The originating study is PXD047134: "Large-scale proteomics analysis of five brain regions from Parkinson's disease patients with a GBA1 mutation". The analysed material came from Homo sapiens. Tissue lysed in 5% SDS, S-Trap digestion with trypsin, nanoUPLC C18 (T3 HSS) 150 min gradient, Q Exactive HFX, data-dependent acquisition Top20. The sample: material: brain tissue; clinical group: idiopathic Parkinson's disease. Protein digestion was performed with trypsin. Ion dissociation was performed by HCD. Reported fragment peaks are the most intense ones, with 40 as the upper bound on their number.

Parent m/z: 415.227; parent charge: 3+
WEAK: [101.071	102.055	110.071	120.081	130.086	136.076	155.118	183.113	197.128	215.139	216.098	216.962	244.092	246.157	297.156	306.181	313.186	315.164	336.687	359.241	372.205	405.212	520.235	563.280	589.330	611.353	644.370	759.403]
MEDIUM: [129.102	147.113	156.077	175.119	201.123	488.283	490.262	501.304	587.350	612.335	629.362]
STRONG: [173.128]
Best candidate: KLQLSGPSDGNK (weak, 60%)
Measured neutral mass: 1242.659 Da
Peaks accounted for: 101.071 = imm Q, 129.102 = y1-H2O, 130.086 = y1-NH3, 147.113 = y1, 520.235 = y5